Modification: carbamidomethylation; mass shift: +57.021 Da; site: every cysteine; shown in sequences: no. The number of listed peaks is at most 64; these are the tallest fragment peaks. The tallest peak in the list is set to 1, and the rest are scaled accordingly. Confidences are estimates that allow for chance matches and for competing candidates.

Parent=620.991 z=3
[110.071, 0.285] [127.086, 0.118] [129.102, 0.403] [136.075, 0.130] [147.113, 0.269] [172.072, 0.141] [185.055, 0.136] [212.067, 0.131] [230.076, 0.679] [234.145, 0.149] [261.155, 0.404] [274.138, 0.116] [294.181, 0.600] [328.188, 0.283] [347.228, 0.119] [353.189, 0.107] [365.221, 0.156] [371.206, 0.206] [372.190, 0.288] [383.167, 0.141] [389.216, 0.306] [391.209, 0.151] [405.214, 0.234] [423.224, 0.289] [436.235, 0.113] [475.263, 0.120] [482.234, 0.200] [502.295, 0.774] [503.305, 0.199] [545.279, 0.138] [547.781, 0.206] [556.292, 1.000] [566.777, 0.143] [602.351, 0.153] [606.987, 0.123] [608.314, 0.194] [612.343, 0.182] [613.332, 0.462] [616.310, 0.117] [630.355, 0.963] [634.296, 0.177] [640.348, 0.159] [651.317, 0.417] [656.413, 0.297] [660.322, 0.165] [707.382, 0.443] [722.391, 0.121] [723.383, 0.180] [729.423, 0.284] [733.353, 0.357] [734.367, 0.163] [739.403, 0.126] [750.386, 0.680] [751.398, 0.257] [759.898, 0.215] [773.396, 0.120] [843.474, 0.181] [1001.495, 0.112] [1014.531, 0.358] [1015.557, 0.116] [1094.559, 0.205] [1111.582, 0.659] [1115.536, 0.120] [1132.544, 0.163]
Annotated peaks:
147.113	y1 +K
261.155	y2 +N
389.216	y3 +Q
502.295	y4 +I
630.355	y5 +Q
729.423	y6 +V
365.221	y6^2
843.474	y7 +N
1014.531	y10 +GGG
1111.582	y11 +P
556.292	y11^2
759.898	y14^2 +K(+43.01)HV
230.076	b2 +DN
651.317	b5 +IK(+43.01)H
750.386	b6 +V
1132.544	b11
566.777	b11^2
616.310	b12^2 +V
129.102	y1-H2O
372.190	y3-NH3
613.332	y5-NH3
1094.559	y11-NH3
547.781	y11-NH3^2
751.398	y14-NH3^2
212.067	b2-H2O
634.296	b5-NH3
733.353	b6-NH3
1115.536	b11-NH3
722.391	a6
172.072	internal-GN
383.167	internal-PGGGN
391.209	internal-HVPG
482.234	internal-PGGGNV
110.071	imm(H)
Matches:
#1 DNIK(+43.01)HVPGGGNVQIQNK (fairly confident)
Mods: carbamylation on K4
Elemental formula: C78H129N27O26
Theoretical neutral mass: 1859.9602 Da
Matched intensity: 67%
Bonds covered: 12 of 16
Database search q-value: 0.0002
Protein: Microtubule-associated protein 4 (MAP4, P27816)
Precursor neutral mass: 1859.951 Da
Stretches of unproven order: D1-N2, K4-H5

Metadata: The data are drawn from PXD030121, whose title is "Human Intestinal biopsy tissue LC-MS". The sample analysed here came from Homo sapiens. Experimental condition: material: colon biopsy tissue; clinical group: severe ulcerative colitis; treatment: none (no infliximab history). Cleaved with trypsin. Spectra were recorded on Orbitrap Exploris 480 using HCD fragmentation.